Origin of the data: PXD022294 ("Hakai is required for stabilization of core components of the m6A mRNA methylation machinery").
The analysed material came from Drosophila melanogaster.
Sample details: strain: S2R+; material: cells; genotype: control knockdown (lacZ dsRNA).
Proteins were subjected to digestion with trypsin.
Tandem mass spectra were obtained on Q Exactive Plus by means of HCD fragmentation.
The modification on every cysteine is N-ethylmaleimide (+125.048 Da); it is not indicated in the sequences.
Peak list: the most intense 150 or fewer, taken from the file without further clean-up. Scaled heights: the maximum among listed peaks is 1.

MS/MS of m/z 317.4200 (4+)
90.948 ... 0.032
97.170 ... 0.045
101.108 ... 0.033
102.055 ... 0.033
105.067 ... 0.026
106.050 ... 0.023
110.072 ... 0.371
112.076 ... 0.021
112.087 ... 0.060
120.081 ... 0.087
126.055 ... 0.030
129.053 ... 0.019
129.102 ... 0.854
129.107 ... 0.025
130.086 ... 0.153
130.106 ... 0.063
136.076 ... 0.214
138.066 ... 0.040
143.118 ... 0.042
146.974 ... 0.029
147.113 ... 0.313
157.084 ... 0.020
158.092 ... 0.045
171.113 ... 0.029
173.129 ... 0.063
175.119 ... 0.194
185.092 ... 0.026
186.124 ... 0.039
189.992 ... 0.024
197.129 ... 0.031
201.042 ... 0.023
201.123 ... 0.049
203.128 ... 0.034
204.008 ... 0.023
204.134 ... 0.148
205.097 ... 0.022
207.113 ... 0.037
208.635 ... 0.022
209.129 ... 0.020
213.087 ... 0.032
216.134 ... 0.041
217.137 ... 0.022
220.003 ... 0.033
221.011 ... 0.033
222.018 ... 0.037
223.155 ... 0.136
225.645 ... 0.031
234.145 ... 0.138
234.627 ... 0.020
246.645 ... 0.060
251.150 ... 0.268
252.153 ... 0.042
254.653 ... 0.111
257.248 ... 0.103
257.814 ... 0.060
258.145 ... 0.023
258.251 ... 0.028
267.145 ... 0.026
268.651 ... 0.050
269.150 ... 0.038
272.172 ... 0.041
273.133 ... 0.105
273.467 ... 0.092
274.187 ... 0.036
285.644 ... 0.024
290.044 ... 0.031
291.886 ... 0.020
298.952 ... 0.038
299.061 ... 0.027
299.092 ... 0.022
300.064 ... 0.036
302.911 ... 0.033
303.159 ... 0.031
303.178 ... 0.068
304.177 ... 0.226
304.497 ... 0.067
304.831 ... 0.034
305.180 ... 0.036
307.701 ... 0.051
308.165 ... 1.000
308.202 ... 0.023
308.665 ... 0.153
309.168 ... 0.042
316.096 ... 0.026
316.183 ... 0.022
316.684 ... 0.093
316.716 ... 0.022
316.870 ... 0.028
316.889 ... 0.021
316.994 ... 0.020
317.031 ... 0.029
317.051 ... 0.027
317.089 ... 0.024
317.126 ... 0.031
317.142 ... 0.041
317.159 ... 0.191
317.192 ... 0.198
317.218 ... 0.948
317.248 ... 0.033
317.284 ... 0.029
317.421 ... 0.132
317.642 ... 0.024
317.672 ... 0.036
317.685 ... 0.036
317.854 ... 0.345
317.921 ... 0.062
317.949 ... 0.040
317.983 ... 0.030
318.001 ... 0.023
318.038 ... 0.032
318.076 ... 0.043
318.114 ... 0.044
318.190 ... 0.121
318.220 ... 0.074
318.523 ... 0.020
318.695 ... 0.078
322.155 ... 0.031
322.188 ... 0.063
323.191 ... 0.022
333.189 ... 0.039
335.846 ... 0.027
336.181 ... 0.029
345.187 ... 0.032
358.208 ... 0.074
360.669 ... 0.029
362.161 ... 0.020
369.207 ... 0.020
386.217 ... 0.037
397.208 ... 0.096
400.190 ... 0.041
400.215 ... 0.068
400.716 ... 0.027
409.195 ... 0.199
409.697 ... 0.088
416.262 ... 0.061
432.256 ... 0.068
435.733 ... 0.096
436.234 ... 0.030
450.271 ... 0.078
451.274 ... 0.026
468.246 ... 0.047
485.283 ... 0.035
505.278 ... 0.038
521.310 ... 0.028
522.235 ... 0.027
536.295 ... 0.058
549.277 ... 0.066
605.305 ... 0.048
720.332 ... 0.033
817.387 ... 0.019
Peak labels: 147.113 y(1) +K, 234.145 y(2) +S, 397.208 y(3) +Y, 468.246 y(4) +A, 234.627 y(4)++, 605.305 y(5) +H, 303.159 y(5)++, 720.332 y(6) +D, 360.669 y(6)++, 817.387 y(7) +P, 409.195 y(7)++, 273.133 y(7)+++, 251.150 b(2) +HL, 322.188 b(3) +A, 225.645 b(4)++ +K, 400.215 b(7)++ +PDH, 267.145 b(7)+++, 435.733 b(8)++ +A, 129.102 y(1)-H2O, 130.086 y(1)-NH3, 216.134 y(2)-H2O, 400.190 y(7)-H2O++, 304.177 b(3)-H2O, 223.155 a(2), 317.421 precursor++++, 101.108 imm(K), 110.072 imm(H), 136.076 imm(Y), 130.106 y(1)-H2O M+1, 252.153 b(2) M+1, 273.467 y(7)+++ M+1, 305.180 b(3)-H2O M+1, 317.672 precursor++++ M+1, 323.191 b(3) M+1, 400.716 b(7)++ M+1, 409.697 y(7)++ M+1, 436.234 b(8)++ M+1
Call: HLAKPDHAYSK 99%
Modifications: none | Molecular formula: C57H87N17O16 | Precursor error: -0.6 ppm | Bond coverage: 9 of 10 | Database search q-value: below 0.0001 | Precursor neutral mass: 1265.651 Da